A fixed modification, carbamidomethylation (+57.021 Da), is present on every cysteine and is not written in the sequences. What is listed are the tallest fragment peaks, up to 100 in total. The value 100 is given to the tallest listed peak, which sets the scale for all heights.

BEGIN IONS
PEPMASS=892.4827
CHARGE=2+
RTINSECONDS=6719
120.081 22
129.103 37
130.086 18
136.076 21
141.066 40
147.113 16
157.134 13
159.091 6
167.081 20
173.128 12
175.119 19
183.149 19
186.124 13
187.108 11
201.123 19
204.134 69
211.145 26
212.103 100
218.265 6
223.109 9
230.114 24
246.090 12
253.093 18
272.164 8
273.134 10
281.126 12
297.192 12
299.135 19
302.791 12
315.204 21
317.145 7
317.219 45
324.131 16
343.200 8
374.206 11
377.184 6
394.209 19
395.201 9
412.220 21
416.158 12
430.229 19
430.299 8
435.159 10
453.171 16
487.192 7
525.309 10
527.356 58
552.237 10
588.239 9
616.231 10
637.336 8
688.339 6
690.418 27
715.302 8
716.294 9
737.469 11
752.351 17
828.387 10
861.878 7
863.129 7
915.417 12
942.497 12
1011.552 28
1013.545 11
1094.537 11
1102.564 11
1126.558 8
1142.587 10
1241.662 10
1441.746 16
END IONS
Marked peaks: 147.113 y_1, 204.134 y_2, 317.219 y_3, 430.299 y_4, 527.356 y_5, 690.418 y_6, 942.497 y_8, 1013.545 y_9, 1142.587 y_10, 1241.662 y_11, 230.114 b_3, 343.200 b_4, 430.229 b_5, 1094.537 b_11, 129.103 y_1-H2O, 130.086 y_1-NH3, 186.124 y_2-H2O, 187.108 y_2-NH3, 141.066 b_2-H2O, 212.103 b_3-H2O, 412.220 b_5-H2O, 525.309 b_6-H2O, 315.204 a_4, 173.128 int(IS-CO), 183.149 int(PL-CO), 201.123 int(IS), 211.145 int(PL), 253.093 int(HD), 324.131 int(AHD), 374.206 int(YPL), 416.158 int(HDY), 453.171 int(EAHD), 487.192 int(AHDY), 136.076 immonium Y
Putative IDs:
1. GTAISLVEAHDYPLLGK: 99%
Mods: none; Calculated monoisotopic mass: 1782.9516 Da; Precursor error: -0.4 ppm; Stretches of unproven order: G1-A3, H10-D11

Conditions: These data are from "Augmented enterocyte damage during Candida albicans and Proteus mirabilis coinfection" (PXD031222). The study covers Candida albicans and Proteus mirabilis HI4320. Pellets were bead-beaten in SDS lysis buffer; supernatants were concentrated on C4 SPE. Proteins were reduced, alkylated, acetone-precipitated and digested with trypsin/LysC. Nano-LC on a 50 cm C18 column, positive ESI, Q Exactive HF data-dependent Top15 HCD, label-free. Sample conditions: strain: HI4320; medium: KBM cell culture medium; treatment: none (unconditioned medium); time: 5 h. Proteins were cut into peptides with trypsin. Mass spectrometer used: Q Exactive HF.